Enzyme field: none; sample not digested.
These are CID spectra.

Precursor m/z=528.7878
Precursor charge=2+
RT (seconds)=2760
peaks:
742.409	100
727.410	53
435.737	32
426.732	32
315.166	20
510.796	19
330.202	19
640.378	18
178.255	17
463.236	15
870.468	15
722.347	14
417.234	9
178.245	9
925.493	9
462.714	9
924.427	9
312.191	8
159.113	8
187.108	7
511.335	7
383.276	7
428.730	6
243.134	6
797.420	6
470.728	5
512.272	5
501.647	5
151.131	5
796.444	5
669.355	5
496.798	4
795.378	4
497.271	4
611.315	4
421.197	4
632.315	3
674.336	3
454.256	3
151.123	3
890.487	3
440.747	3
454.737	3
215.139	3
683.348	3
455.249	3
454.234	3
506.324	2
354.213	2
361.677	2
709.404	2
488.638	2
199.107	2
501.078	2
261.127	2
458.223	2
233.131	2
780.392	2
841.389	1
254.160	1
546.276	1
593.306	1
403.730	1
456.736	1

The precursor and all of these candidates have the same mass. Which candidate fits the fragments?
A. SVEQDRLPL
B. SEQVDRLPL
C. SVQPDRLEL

Result: C, SVQPDRLEL. Match counts for b and y ions: 4 for A, 1 for B and 7 for C.

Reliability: 0.99
Matched peaks:
a2+	159.11
b2+	187.11
y2-H2O+	243.13
b3+	315.17
y7-H2O++	426.73
y7++	435.74
b8-H2O++	454.23
b8-H2O++ isotope	454.74
b8++	463.24
int(PDRLE)	611.32
b6+	683.35
y6+	742.41
y7+	870.47
Likely also present: RLIQESPTL (2+), giving y3+ 330.20, b3+ 383.28, y4+ 417.23, b4+ 511.34, y5+ 546.28, b5+ 640.38, y6+ 674.34, b6+ 727.41